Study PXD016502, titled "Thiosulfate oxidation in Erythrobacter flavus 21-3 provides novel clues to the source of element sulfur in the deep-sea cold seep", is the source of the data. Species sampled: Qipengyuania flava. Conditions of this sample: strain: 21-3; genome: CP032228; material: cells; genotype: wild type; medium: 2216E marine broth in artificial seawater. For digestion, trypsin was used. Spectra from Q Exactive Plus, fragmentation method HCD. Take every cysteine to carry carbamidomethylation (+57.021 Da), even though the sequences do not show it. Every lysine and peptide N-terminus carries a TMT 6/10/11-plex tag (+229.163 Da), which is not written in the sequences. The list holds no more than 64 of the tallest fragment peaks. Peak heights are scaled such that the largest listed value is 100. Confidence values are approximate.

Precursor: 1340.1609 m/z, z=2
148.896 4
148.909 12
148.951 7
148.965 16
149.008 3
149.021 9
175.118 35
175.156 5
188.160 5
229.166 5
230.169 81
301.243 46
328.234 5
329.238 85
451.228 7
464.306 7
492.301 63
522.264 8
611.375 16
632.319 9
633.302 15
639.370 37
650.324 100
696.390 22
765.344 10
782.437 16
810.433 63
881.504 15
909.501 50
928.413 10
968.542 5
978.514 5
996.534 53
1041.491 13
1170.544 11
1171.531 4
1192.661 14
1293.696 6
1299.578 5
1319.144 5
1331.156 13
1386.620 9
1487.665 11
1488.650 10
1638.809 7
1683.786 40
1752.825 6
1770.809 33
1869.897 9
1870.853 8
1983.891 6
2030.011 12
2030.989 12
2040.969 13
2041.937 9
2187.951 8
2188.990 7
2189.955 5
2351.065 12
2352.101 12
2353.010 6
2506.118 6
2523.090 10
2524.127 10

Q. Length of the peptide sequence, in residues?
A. Length: 21 residues.

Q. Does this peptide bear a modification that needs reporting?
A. No, nothing to report.

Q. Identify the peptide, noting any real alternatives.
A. VYFGNVSPVTSEELYDQAFER
Match confidence: almost certain

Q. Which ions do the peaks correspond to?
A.
175.118: y1
230.169: intact tag
301.243: a1
329.238: b1
451.228: y3
464.306: a2
492.301: b2
522.264: y4
611.375: a3
632.319: y5-H2O
633.302: y5-NH3
639.370: b3
650.324: y5
696.390: b4
765.344: y6
782.437: a5
810.433: b5
881.504: a6
909.501: b6
928.413: y7
968.542: a7
978.514: b7-H2O
996.534: b7
1041.491: y8
1170.544: y9
1192.661: b9
1293.696: b10
1299.578: y10
1331.156: precursor-H2O^2+
1386.620: y11
1487.665: y12
1638.809: b13
1683.786: y14
1752.825: y15-H2O
1770.809: y15
1869.897: y16
2030.011: b16
2040.969: y18
2351.065: y20

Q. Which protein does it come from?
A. Biopolymer transporter ExbD (exbD1, A0A3T1CEK7), residues 81 to 101.

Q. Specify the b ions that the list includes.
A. b1, b2, b3, b4, b5, b6, b7, b9, b10, b13 and b16.